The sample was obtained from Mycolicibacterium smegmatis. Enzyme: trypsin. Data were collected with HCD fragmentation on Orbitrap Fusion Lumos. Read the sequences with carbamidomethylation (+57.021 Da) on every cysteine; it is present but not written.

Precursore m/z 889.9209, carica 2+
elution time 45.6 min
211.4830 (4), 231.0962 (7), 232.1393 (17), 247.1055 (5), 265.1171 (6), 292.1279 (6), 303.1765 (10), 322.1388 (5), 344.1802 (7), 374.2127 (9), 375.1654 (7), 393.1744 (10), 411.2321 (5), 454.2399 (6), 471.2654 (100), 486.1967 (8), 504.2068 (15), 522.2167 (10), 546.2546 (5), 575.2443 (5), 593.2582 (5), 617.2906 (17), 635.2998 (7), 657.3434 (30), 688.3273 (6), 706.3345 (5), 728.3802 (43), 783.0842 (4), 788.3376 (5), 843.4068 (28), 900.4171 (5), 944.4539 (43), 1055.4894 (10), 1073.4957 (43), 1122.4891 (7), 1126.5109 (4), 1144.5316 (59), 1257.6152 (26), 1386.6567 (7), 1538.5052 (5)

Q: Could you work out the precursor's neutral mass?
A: That works out to 1777.827 Da: (m/z − 1.00728) × 2.

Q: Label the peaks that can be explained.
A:
y(5)	471.2654
y(11)	1144.5316
y(7)	728.3802
y(10)	1073.4957
y(9)	944.4539
y(6)	657.3434
y(8)	843.4068
y(12)	1257.6152
b(6)-H2O	617.2906
y(2)	232.1393
b(5)-H2O	504.2068
y(10)-H2O	1055.4894
b(5)	522.2167
y(3)	303.1765
b(4)	393.1744
y(4)	374.2127
internal-TE	231.0962
internal-TEL	344.1802
b(6)	635.2998
b(4)-H2O	375.1654
b(11)	1122.4891
y(13)	1386.6567
b(7)-H2O	688.3273
internal-YT	265.1171
b(3)	292.1279
y(5)-NH3	454.2399
b(7)	706.3345
internal-YT-H2O	247.1055
internal-GYT	322.1388

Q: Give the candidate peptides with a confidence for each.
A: AGYTELAETDAWPAAGR
Chance of being right: 99%

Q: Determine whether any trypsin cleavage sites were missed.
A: No missed cleavages.